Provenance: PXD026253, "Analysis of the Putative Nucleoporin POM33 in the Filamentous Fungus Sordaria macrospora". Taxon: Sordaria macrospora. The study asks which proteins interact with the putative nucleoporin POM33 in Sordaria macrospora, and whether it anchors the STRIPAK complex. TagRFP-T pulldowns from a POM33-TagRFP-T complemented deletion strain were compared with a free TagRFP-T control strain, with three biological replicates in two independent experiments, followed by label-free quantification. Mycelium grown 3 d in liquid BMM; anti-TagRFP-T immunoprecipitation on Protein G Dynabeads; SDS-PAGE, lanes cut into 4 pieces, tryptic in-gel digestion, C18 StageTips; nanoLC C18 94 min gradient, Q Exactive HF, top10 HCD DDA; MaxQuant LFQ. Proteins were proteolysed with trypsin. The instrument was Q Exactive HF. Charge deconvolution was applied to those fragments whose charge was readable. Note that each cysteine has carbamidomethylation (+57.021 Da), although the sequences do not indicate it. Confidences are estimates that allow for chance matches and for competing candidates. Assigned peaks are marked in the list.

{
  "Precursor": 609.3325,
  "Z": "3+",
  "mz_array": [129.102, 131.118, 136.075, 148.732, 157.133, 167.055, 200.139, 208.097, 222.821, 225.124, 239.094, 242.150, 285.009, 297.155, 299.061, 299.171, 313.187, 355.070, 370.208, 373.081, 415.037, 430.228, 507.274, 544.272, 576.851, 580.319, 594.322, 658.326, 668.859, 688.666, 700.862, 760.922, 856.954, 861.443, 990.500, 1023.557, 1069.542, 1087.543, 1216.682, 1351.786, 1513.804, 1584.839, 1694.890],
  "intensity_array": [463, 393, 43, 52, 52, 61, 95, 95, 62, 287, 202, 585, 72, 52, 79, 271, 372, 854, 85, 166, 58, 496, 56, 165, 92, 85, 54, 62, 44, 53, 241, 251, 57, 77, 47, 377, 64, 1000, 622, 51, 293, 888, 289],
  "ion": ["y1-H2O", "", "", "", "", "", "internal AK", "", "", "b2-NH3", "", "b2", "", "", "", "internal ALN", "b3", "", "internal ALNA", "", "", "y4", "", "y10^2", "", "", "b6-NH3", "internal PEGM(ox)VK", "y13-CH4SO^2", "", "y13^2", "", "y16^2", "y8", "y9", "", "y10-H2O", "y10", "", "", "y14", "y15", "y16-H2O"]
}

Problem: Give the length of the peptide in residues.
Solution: Residue count: 17.

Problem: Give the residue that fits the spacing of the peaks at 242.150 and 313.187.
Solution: Taking the difference yields 71.037, in agreement with alanine (A), residue mass 71.037.

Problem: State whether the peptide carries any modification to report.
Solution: Yes (oxidation on M11).

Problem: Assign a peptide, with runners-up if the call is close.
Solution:
#1 LQALNAKPEGM(ox)VKPGEK - 0.99